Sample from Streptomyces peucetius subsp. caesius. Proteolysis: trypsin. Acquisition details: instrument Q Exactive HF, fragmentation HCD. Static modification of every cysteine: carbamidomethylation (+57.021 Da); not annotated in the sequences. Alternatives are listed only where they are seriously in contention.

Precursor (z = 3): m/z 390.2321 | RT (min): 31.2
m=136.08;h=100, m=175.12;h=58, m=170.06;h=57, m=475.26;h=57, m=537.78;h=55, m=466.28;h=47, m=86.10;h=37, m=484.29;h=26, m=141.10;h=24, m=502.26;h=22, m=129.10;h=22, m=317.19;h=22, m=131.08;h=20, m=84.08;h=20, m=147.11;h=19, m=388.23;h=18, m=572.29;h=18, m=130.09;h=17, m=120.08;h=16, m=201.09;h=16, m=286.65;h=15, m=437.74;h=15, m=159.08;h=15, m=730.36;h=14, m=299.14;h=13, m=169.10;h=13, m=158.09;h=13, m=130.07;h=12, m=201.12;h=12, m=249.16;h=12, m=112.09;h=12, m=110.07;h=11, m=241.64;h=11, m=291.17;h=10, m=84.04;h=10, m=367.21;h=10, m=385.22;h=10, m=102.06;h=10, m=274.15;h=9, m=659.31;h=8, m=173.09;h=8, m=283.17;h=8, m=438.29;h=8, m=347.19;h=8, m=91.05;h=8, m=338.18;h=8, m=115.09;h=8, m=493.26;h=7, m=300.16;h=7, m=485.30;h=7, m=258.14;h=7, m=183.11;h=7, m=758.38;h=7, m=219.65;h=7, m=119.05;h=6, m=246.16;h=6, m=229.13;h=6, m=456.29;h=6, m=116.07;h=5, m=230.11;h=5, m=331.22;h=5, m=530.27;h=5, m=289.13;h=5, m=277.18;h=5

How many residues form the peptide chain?
11 residues long.

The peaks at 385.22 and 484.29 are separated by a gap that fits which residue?
Here the gap is 99.07, a match for valine (V) with its residue mass of 99.07.

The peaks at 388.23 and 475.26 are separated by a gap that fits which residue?
A residue mass of 87.03, that of serine (S), matches the observed gap of 87.03.

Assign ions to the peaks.
175.12 y1, 246.16 y2, 317.19 y3, 388.23 y4, 475.26 y5, 385.22 b3, 484.29 b4, 291.17 b5^2+, 158.09 y1-NH3, 229.13 y2-NH3, 367.21 b3-H2O, 466.28 b4-H2O, 102.06 a1, 201.12 a2, 456.29 a4, 230.11 internal-SAA, 84.04 imm(E-H2O), 86.10 imm(L/I), 112.09 imm(R-NH3)

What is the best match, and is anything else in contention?
EVRVPLSAAAR (confidence 99%)